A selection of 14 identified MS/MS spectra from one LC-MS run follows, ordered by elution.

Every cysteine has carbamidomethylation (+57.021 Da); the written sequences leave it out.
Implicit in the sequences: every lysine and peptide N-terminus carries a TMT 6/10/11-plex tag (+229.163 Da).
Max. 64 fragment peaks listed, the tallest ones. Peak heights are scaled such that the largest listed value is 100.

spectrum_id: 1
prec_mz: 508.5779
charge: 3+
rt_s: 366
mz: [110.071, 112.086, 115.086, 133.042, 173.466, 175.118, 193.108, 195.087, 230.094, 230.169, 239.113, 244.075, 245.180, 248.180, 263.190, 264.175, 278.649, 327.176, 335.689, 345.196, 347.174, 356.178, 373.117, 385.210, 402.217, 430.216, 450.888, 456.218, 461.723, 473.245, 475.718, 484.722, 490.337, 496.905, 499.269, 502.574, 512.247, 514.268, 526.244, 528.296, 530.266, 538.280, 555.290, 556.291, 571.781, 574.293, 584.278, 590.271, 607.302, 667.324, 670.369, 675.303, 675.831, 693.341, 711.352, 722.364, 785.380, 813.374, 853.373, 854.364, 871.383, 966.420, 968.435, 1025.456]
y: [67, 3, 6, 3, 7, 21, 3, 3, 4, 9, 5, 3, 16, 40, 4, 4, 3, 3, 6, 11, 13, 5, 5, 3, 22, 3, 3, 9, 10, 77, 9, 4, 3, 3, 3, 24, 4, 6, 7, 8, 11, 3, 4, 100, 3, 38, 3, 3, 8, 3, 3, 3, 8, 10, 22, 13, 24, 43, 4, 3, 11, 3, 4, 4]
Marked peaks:
175.118 → y1
473.245 → y4
574.293 → y5
711.352 → y6
356.178 → y6++
871.383 → y7
968.435 → y8
484.722 → y8++
1025.456 → y9
590.271 → y11++
345.196 → b1
402.217 → b2
499.269 → b3
556.291 → b4
813.374 → b6
475.718 → b7++
526.244 → b8++
675.303 → b11++
456.218 → y4-NH3
693.341 → y6-H2O
347.174 → y6-H2O++
853.373 → y7-H2O
538.280 → b4-H2O
528.296 → a4
785.380 → a6
502.574 → precursor-H2O+++
239.113 → int. HT
110.071 → imm(H)
112.086 → imm(R-NH3)
133.042 → imm(C(cam))
230.169 → whole tag
Peptide call: DGPGPCHTPSNR (secure)

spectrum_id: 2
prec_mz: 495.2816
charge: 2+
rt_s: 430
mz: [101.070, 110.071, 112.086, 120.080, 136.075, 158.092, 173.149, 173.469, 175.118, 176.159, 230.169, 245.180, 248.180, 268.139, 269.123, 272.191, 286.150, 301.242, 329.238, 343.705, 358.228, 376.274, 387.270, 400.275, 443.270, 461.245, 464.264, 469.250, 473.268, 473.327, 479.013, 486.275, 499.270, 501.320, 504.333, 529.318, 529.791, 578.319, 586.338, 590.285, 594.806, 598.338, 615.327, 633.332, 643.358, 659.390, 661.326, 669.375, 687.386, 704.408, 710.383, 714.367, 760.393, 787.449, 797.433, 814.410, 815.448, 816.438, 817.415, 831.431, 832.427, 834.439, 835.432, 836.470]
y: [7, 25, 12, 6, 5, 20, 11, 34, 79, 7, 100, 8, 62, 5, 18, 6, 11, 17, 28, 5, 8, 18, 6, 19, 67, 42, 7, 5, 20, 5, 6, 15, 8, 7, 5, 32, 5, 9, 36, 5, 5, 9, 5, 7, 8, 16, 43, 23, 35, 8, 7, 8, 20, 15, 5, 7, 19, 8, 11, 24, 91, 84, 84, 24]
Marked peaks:
175.118 → y1
461.245 → y4
590.285 → y5
661.326 → y6
329.238 → b1
400.275 → b2
529.318 → b3
586.338 → b4
687.386 → b5
815.448 → b6
158.092 → y1-NH3
286.150 → y2-NH3
669.375 → b5-H2O
797.433 → b6-H2O
301.242 → a1
501.320 → a3
659.390 → a5
787.449 → a6
486.275 → precursor-H2O++
101.070 → imm(Q)
112.086 → imm(R-NH3)
230.169 → whole tag
Peptide call: VAEGTQR (secure)

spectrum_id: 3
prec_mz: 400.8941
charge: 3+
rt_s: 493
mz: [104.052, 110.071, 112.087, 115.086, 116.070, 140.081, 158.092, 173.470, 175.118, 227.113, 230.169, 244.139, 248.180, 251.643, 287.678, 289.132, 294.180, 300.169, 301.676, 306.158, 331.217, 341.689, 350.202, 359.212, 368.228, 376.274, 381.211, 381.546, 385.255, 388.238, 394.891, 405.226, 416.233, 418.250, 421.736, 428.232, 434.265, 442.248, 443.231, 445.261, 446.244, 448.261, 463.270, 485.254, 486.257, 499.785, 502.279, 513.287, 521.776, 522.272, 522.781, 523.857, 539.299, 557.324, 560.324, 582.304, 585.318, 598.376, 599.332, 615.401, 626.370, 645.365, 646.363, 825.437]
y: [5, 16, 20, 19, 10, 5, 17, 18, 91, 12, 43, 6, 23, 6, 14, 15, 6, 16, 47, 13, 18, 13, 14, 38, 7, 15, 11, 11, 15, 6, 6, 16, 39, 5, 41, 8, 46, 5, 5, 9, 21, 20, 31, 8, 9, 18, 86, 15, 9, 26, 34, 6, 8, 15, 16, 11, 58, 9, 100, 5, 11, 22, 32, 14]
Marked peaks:
175.118 → y1
306.158 → y2
405.226 → y3
502.279 → y4
251.643 → y4++
599.332 → y5
300.169 → y5++
421.736 → y7++
359.212 → b1
446.244 → b2
301.676 → b3++
350.202 → b4++
448.261 → b6++
158.092 → y1-NH3
289.132 → y2-NH3
485.254 → y4-NH3
582.304 → y5-NH3
825.437 → y7-NH3
428.232 → b2-H2O
585.318 → b3-NH3
341.689 → b4-NH3++
331.217 → a1
418.250 → a2
394.891 → precursor-H2O+++
244.139 → int. SR
294.180 → int. PPV
104.052 → imm(M)
112.087 → imm(R-NH3)
230.169 → whole tag
Peptide call: ESRPPVMR (secure)

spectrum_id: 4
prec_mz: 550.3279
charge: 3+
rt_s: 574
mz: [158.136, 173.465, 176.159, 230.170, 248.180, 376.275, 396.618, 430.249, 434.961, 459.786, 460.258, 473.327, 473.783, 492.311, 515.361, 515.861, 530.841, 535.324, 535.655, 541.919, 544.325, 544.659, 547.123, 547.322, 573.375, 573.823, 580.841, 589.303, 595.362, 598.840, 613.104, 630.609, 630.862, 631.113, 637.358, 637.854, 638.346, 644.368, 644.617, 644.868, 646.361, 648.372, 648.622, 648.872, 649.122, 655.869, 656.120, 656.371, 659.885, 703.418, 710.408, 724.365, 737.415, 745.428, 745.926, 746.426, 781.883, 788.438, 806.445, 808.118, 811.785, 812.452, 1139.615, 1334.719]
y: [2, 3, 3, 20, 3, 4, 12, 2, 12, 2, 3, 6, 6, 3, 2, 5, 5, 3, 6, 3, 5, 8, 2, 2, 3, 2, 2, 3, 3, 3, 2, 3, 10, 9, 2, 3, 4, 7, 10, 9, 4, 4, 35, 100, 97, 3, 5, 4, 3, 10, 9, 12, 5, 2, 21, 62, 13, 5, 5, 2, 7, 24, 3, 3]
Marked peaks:
376.275 → y1
703.418 → y4
530.841 → y5++
595.362 → y6++
659.885 → y7++
460.258 → b2
589.303 → b3
473.783 → b4++
637.358 → b7++
544.325 → precursor-H2O+++
230.170 → whole tag
544.659 → precursor-H2O+++ isotope
637.854 → b7++ isotope
Peptide call: TEEKPTEK (probable)

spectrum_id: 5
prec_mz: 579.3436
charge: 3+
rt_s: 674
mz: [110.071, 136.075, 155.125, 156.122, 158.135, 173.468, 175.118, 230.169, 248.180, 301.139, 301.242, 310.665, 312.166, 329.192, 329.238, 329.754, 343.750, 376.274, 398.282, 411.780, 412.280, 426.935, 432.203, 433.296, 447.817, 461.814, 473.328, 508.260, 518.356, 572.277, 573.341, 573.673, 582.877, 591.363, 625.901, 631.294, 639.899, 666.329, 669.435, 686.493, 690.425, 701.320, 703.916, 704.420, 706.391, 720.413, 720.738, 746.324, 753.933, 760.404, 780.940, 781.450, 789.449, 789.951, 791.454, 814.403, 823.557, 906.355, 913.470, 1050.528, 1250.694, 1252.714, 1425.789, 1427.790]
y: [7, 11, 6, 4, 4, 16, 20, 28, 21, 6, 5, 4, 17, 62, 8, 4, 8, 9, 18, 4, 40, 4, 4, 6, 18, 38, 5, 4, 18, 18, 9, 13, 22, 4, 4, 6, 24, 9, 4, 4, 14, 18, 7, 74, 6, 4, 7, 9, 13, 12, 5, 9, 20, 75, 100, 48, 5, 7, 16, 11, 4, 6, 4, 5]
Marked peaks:
175.118 → y1
329.192 → y3
572.277 → y5
701.320 → y6
814.403 → y7
913.470 → y8
1050.528 → y9
329.238 → b1
686.493 → b2
343.750 → b2++
823.557 → b3
412.280 → b3++
461.814 → b4++
518.356 → b5++
582.877 → b6++
639.899 → b7++
704.420 → b8++
781.450 → b10++
312.166 → y3-NH3
301.242 → a1
573.341 → precursor-H2O+++
573.673 → precursor-NH3+++
110.071 → imm(H)
230.169 → whole tag
Peptide call: VKHVLENEPGR (secure)

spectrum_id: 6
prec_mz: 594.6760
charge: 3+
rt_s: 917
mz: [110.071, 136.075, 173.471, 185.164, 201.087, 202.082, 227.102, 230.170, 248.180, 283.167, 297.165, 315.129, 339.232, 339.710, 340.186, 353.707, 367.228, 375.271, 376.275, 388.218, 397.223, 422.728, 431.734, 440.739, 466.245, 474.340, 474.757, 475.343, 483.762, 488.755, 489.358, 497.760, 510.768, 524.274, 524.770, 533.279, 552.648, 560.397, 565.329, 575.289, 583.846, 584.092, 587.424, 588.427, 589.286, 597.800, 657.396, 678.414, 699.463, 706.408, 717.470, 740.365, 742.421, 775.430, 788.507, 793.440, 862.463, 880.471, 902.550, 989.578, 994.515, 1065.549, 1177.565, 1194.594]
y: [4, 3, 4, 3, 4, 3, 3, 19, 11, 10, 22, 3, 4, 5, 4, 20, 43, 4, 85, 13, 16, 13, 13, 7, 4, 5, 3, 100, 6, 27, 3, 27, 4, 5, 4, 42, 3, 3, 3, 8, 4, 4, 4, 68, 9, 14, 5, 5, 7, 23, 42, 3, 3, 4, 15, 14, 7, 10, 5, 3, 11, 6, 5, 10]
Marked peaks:
376.275 → y1
475.343 → y2
588.427 → y3
717.470 → y4
788.507 → y5
902.550 → y6
989.578 → y7
367.228 → b1
297.165 → b3++
706.408 → b4
353.707 → b4++
793.440 → b5
397.223 → b5++
880.471 → b6
440.739 → b6++
994.515 → b7
497.760 → b7++
1065.549 → b8
533.279 → b8++
1194.594 → b9
597.800 → b9++
699.463 → y4-H2O
775.430 → b5-H2O
388.218 → b5-H2O++
862.463 → b6-H2O
431.734 → b6-H2O++
488.755 → b7-H2O++
524.274 → b8-H2O++
524.770 → b8-NH3++
1177.565 → b9-NH3
589.286 → b9-NH3++
339.232 → a1
565.329 → a3
678.414 → a4
201.087 → int. AE
202.082 → int. SN
227.102 → int. PE
315.129 → int. NAE
340.186 → int. PEL
110.071 → imm(H)
230.170 → whole tag
Peptide call: HPELSSNAELVK (secure)

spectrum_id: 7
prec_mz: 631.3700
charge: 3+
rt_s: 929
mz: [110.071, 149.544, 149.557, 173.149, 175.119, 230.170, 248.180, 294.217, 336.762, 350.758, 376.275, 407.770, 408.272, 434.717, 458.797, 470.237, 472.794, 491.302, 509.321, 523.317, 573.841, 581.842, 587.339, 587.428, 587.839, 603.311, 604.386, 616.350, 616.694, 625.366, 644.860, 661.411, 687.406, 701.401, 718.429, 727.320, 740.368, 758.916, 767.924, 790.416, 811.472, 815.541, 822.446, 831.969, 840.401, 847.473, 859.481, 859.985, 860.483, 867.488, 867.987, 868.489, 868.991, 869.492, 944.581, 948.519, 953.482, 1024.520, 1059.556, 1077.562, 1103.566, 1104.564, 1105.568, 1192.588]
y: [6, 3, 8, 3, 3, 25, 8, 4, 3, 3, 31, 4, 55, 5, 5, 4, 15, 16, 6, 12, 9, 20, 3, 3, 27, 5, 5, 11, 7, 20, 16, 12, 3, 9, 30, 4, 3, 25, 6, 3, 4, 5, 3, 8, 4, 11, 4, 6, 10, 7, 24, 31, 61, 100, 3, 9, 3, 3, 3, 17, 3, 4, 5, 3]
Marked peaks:
376.275 → y1
491.302 → y2
604.386 → y3
661.411 → y4
718.429 → y5
847.473 → y6
948.519 → y7
1077.562 → y8
1192.588 → y9
587.428 → b1
294.217 → b1++
350.758 → b2++
815.541 → b3
408.272 → b3++
944.581 → b4
472.794 → b4++
523.317 → b5++
587.839 → b6++
616.350 → b7++
644.860 → b8++
701.401 → b9++
758.916 → b10++
1059.556 → y8-H2O
625.366 → precursor-H2O+++
230.170 → whole tag
Peptide call: KLDETEGGLDK (secure)
Probable co-eluting peptide: NCVHQALLTQYCR/3 at m/z 631.32, with y1 175.119, b3 603.311, y5 727.320, b4 740.368, y6 840.401, y7 953.482, y8 1024.520

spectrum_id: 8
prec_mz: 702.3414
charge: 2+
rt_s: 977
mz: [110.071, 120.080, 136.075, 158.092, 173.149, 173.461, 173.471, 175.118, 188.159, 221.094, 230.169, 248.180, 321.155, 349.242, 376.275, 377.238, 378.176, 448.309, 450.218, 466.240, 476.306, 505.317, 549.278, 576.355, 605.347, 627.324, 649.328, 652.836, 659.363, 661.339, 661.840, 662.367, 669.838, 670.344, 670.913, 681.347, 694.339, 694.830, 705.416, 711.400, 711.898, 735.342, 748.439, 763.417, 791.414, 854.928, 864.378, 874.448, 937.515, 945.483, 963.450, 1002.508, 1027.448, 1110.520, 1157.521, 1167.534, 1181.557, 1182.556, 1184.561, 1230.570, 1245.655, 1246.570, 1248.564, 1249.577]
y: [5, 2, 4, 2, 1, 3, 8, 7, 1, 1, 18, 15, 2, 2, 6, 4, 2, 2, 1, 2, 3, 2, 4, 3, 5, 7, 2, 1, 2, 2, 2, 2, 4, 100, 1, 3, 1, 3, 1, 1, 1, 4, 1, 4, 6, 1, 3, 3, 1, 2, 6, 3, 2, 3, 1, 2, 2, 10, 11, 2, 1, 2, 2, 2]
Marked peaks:
175.118 → y1
466.240 → y4
1027.448 → y9
377.238 → b1
476.306 → b2
605.347 → b3
662.367 → b4
791.414 → b5
158.092 → y1-NH3
321.155 → y2-NH3
378.176 → y3-NH3
549.278 → y5-CH4SO
735.342 → y7-CH4SO
864.378 → y8-CH4SO
963.450 → y9-CH4SO
874.448 → b6-CH4SO
945.483 → b7-CH4SO
1002.508 → b8-CH4SO
349.242 → a1
448.309 → a2
763.417 → a5
670.344 → precursor-CH4SO++
120.080 → imm(F)
136.075 → imm(Y)
230.169 → whole tag
Peptide call: FVEGEM[Oxidation]AGYR (probable)

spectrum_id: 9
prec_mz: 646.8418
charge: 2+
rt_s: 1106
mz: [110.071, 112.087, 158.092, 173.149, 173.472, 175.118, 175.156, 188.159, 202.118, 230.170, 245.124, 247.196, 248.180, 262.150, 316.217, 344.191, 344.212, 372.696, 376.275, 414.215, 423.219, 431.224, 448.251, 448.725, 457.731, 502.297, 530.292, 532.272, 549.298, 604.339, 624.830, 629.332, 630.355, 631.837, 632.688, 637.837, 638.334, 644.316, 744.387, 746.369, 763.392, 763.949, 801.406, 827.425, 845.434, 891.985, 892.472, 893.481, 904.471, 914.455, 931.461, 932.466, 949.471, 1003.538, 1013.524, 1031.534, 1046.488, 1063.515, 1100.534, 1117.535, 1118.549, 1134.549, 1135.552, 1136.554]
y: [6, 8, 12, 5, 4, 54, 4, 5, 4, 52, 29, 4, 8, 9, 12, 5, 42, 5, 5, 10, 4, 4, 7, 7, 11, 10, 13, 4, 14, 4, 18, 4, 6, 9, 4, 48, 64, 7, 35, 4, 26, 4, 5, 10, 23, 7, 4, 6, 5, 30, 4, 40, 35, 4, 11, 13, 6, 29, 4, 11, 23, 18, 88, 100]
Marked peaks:
175.118 → y1
262.150 → y2
448.251 → y4
549.298 → y5
763.392 → y7
949.471 → y8
344.212 → b1
530.292 → b2
744.387 → b4
845.434 → b5
932.466 → b6
1031.534 → b7
158.092 → y1-NH3
245.124 → y2-NH3
344.191 → y3-NH3
431.224 → y4-NH3
532.272 → y5-NH3
630.355 → y6-H2O
746.369 → y7-NH3
931.461 → y8-H2O
827.425 → b5-H2O
914.455 → b6-H2O
1013.524 → b7-H2O
316.217 → a1
502.297 → a2
904.471 → a6
1003.538 → a7
637.837 → precursor-H2O++
638.334 → precursor-NH3++
112.087 → imm(R-NH3)
230.170 → whole tag
Peptide call: NWDVTSVSR (secure)

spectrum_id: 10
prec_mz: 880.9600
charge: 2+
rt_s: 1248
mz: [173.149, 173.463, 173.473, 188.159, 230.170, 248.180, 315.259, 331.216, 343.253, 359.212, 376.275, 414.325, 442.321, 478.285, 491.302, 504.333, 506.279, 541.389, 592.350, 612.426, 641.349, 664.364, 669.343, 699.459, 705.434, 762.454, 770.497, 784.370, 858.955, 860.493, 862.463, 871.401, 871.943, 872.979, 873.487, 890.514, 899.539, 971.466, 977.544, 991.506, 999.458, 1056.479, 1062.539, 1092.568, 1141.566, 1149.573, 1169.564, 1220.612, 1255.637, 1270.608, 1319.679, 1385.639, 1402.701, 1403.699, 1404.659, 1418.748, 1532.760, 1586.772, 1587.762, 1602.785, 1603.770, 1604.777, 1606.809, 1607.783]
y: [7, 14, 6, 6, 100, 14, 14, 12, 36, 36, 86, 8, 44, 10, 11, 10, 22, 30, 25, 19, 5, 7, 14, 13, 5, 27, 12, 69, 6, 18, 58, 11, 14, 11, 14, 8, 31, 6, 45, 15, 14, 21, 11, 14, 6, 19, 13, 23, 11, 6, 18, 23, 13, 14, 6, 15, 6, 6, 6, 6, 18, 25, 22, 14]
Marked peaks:
376.275 → y1
491.302 → y2
592.350 → y3
705.434 → y4
762.454 → y5
890.514 → y6
977.544 → y7
1092.568 → y8
1255.637 → y9
1402.701 → y10
359.212 → b1
506.279 → b2
669.343 → b3
784.370 → b4
871.401 → b5
999.458 → b6
1056.479 → b7
1169.564 → b8
1270.608 → b9
1385.639 → b10
873.487 → y6-NH3
331.216 → a1
478.285 → a2
641.349 → a3
971.466 → a6
1141.566 → a8
871.943 → precursor-H2O++
230.170 → whole tag
1403.699 → y10 isotope
Peptide call: EFYDSQGITDK (secure)

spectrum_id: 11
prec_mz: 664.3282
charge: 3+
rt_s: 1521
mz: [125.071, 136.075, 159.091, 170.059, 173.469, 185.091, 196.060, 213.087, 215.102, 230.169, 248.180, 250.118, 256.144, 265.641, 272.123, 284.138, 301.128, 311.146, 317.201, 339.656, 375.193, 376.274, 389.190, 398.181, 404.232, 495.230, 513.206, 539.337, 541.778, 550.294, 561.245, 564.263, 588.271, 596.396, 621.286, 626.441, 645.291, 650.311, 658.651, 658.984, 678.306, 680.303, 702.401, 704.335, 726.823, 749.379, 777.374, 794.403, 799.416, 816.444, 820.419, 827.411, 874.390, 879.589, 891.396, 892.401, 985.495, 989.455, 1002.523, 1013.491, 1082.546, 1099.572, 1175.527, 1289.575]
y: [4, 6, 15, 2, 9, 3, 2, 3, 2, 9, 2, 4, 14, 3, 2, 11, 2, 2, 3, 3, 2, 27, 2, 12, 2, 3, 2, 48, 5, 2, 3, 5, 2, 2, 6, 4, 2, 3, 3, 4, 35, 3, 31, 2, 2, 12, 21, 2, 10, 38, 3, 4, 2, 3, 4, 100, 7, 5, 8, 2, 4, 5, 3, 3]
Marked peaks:
376.274 → y1
539.337 → y2
702.401 → y3
816.444 → y4
1002.523 → y5
1099.572 → y6
550.294 → y6++
317.201 → b1
404.232 → b2
564.263 → b3
621.286 → b4
678.306 → b5
777.374 → b6
892.401 → b7
989.455 → b8
1175.527 → b9
1289.575 → b10
799.416 → y4-NH3
985.495 → y5-NH3
1082.546 → y6-NH3
541.778 → y6-NH3++
874.390 → b7-H2O
650.311 → a5
749.379 → a6
658.651 → precursor-NH3+++
185.091 → int. DP-CO
213.087 → int. DP
215.102 → int. VD
256.144 → int. PW-CO
272.123 → int. GVD
284.138 → int. PW
301.128 → int. WN
398.181 → int. PWN
513.206 → int. DPWN
561.245 → int. PWNY
136.075 → imm(Y)
159.091 → imm(W)
230.169 → whole tag
658.984 → precursor-NH3+++ isotope
Peptide call: SSCGGVDPWNYYK (secure)

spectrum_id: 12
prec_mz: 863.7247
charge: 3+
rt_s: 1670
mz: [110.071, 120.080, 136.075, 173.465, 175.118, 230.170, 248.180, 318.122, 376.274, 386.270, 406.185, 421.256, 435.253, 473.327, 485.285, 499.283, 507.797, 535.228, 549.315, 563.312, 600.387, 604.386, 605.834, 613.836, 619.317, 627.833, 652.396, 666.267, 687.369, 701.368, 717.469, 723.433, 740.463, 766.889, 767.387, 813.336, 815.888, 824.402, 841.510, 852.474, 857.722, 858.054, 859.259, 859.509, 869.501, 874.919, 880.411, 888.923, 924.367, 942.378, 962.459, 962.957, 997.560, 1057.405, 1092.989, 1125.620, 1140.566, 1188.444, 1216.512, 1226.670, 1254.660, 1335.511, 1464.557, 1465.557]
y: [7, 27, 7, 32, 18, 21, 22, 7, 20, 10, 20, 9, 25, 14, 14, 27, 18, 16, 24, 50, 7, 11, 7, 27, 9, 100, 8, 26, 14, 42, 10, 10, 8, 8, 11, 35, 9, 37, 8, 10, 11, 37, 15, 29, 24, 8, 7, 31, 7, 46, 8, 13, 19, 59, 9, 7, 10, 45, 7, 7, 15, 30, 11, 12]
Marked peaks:
175.118 → y1
406.185 → y3
535.228 → y4
666.267 → y5
813.336 → y6
942.378 → y7
1057.405 → y8
1188.444 → y9
1335.511 → y10
1464.557 → y11
386.270 → b1
740.463 → b5
869.501 → b6
435.253 → b6++
997.560 → b7
499.283 → b7++
1125.620 → b8
563.312 → b8++
1254.660 → b9
627.833 → b9++
701.368 → b10++
766.889 → b11++
824.402 → b12++
888.923 → b13++
962.459 → b14++
318.122 → y2-NH3
924.367 → y7-H2O
652.396 → b4-NH3
723.433 → b5-NH3
852.474 → b6-NH3
619.317 → b9-NH3++
815.888 → b12-NH3++
880.411 → b13-NH3++
841.510 → a6
1226.670 → a9
857.722 → precursor-H2O+++
858.054 → precursor-NH3+++
120.080 → imm(F)
230.170 → whole tag
767.387 → b11++ isotope
962.957 → b14++ isotope
1465.557 → y11 isotope
Peptide call: RPSVAEQQEFMDEFMEACR (secure)

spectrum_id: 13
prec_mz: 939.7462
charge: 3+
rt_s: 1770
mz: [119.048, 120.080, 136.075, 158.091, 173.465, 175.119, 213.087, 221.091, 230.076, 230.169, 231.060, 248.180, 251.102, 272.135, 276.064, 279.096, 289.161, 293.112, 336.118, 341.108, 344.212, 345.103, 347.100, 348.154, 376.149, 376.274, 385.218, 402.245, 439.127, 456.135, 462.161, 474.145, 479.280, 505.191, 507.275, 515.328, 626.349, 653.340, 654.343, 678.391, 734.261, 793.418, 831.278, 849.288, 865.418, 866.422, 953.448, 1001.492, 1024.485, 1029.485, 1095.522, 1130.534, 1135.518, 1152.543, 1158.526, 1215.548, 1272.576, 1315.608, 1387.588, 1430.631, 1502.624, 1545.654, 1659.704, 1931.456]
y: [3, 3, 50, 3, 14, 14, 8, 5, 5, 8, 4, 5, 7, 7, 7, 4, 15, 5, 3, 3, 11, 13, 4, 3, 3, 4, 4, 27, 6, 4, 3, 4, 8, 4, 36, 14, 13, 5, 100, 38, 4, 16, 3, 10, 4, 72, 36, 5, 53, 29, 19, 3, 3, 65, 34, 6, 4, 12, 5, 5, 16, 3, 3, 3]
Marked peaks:
175.119 → y1
289.161 → y2
402.245 → y3
515.328 → y4
678.391 → y5
793.418 → y6
953.448 → y7
1024.485 → y8
1095.522 → y9
1152.543 → y10
1315.608 → y11
1430.631 → y12
1545.654 → y13
1659.704 → y15
344.212 → b1
507.275 → b2
654.343 → b3
866.422 → b5
1029.485 → b6
1158.526 → b7
1215.548 → b8
1272.576 → b9
1387.588 → b10
1502.624 → b11
158.091 → y1-NH3
272.135 → y2-NH3
385.218 → y3-NH3
1135.518 → y10-NH3
479.280 → a2
626.349 → a3
1001.492 → a6
1130.534 → a7
213.087 → int. PD
221.091 → int. YG
230.076 → int. GGD
231.060 → int. DD
251.102 → int. DY-CO
276.064 → int. CD
279.096 → int. DY
293.112 → int. YE
336.118 → int. DYG
345.103 → int. GGDD
347.100 → int. ACD
376.149 → int. PDY
439.127 → int. CDY
505.191 → int. PDYE
120.080 → imm(F)
136.075 → imm(Y)
230.169 → whole tag
Peptide call: NYFPDYEGGDDYGAACDYILNR (secure)

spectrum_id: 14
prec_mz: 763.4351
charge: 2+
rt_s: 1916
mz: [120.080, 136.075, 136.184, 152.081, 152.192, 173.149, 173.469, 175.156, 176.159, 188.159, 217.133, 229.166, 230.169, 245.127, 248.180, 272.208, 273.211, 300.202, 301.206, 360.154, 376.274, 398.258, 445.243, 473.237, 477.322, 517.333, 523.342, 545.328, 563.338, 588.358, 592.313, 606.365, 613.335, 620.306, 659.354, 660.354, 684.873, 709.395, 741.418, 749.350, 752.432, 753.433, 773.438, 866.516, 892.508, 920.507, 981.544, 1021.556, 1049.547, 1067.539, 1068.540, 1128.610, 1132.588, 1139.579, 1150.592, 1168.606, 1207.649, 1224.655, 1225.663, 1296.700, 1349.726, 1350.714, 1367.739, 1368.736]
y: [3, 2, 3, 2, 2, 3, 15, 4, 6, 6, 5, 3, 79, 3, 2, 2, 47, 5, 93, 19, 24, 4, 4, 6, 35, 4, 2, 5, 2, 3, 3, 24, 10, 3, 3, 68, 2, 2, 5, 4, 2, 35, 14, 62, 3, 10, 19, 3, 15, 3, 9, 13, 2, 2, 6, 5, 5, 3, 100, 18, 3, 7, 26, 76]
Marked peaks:
376.274 → y1
477.322 → y2
606.365 → y3
753.433 → y4
866.516 → y5
981.544 → y6
1128.610 → y7
1225.663 → y8
613.335 → y8++
301.206 → b1
398.258 → b2
545.328 → b3
660.354 → b4
773.438 → b5
920.507 → b6
1049.547 → b7
1150.592 → b8
588.358 → y3-H2O
1207.649 → y8-H2O
1132.588 → b8-H2O
273.211 → a1
517.333 → a3
892.508 → a6
1021.556 → a7
217.133 → int. PF-CO
245.127 → int. PF
360.154 → int. PFD
473.237 → int. PFDL
620.306 → int. PFDLF
749.350 → int. PFDLFE
120.080 → imm(F)
230.169 → whole tag
Peptide call: APFDLFETK (secure)

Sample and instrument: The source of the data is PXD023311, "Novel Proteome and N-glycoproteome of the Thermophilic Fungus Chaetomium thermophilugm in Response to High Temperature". The sample derives from Thermochaetoides thermophila. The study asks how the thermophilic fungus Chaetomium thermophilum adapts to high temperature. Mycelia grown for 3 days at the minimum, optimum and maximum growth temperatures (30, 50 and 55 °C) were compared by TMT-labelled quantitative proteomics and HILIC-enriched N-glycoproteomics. Recorded for this sample: strain: CGMCC 3.17990; material: mycelium; medium: CCM medium; time: 3 days growth; temperature: 30, 50 and 55 °C mixed in one TMT set; fraction: 8. enzyme=trypsin. Acquisition details: instrument Q Exactive Plus, fragmentation HCD.